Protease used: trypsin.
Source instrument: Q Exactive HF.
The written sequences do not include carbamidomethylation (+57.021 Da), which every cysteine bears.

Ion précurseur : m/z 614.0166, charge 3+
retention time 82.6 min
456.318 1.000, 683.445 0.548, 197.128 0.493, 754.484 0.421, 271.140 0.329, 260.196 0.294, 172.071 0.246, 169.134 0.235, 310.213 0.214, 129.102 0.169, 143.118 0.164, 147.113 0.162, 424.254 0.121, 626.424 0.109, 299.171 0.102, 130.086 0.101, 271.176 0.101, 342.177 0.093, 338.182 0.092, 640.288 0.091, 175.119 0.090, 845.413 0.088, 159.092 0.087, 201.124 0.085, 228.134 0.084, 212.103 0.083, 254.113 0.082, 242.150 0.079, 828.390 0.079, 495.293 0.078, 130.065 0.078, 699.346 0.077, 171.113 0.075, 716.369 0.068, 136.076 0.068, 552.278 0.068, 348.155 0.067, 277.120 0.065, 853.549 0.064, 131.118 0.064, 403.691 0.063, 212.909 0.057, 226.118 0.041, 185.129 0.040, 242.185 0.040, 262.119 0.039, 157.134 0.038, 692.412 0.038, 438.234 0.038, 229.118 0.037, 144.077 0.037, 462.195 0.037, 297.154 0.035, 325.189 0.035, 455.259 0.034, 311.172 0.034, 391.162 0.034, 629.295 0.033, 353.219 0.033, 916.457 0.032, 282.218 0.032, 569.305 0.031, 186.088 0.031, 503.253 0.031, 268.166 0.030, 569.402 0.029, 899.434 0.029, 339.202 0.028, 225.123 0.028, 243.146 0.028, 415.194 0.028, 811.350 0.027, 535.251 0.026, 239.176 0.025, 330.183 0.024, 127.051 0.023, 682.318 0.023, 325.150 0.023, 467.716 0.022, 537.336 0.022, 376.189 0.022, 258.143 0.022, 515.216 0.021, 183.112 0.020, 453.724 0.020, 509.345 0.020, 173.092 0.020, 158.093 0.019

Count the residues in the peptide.
Its length is 19 residues.

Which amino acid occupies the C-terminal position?
Lysine, symbol K.

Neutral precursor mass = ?
1839.028 Da, from (m/z − 1.00728) × 3.

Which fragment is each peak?
147.113 is y1 +K, 260.196 is y2 +I, 456.318 is y4 +PV, 569.402 is y5 +I, 626.424 is y6 +G, 683.445 is y7 +G, 754.484 is y8 +A, 853.549 is y9 +V, 172.071 is b2 +NG, 271.140 is b3 +V, 342.177 is b4 +A, 455.259 is b5 +L, 569.305 is b6 +N, 716.369 is b7 +F, 845.413 is b8 +E, 916.457 is b9 +A, 129.102 is y1-18, 130.086 is y1-17, 242.185 is y2-18, 254.113 is b3-17, 325.150 is b4-17, 438.234 is b5-17, 552.278 is b6-17, 699.346 is b7-17, 828.390 is b8-17, 899.434 is b9-17, 144.077 is a2, 243.146 is a3, 143.118 is int VA-28, 157.134 is int AL-28, 169.134 is int PV-28, 171.113 is int VA, 185.129 is int AL, 186.088 is int AGG, 197.128 is int PV, 228.134 is int LN, 242.150 is int AAV, 262.119 is int NF, 268.166 is int GIP, 277.120 is int FE, 299.171 is int ALN, 310.213 is int IPV, 325.189 is int GGIP, 348.155 is int FEA, 391.162 is int NFE, 462.195 is int NFEA

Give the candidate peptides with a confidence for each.
NGVALNFEAAVAGGIPVIK
Estimated probability: 99%

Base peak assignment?
The ion at m/z 456.318 is y4, corresponding to the last 4 residues (PVIK), charge 1+.